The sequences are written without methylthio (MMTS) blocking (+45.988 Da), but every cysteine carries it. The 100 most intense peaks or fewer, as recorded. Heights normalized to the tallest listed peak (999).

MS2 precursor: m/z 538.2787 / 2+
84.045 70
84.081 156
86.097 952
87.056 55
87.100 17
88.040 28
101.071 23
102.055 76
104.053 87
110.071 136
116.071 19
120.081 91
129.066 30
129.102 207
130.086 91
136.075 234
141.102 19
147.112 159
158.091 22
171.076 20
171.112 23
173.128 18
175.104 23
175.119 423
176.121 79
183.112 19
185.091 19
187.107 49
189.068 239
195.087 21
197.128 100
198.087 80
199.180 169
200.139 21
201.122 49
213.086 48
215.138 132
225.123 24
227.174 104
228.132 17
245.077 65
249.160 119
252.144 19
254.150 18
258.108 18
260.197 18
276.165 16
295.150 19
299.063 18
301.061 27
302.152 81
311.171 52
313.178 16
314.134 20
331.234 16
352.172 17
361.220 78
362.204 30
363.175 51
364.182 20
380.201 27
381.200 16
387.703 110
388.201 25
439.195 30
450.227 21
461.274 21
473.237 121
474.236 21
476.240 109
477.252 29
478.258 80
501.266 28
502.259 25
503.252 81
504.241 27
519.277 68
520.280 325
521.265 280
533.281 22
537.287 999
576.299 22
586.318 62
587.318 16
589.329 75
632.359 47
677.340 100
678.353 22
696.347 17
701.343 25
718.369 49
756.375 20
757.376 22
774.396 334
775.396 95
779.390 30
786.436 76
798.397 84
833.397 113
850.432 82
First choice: MGLPTDVNTK
Probability correct: 0.99
Alternatives: -
Modifications: none | Formula: C45H78N12O16S | Calculated monoisotopic mass: 1074.5379 Da | Matched intensity: 33% | Bond coverage: 7 of 9 | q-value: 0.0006 | Protein match: Chitin synthase regulator SKT5 (SKT5, P34226) | Location: 358-367 | Organism: Saccharomyces cerevisiae | Order taken from the database: M1-G2, N8-T9
Peaks accounted for: 147.112 = y1; 362.204 = y3; 461.274 = y4; 576.299 = y5; 677.340 = y6; 774.396 = y7; 387.703 = y7^2; 189.068 = b2; 302.152 = b3; 129.102 = y1-H2O; 130.086 = y1-NH3; 757.376 = y7-NH3; 696.347 = b7-H2O; 314.134 = internal-PTD; 84.081 = imm. K-NH3; 86.097 = imm. L/I; 87.056 = imm. N; 88.040 = imm. D; 104.053 = imm. M; 87.100 = imm. L/I 13C; 388.201 = y7^2 13C; 775.396 = y7 13C

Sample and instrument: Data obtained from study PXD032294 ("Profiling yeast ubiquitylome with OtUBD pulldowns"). Species: Saccharomyces cerevisiae. Sample conditions: material: whole cell lysate, affinity pulldown eluate; medium: YPD; time: mid-exponential phase. Digestion of the proteins employed trypsin. Spectra were acquired on Q Exactive.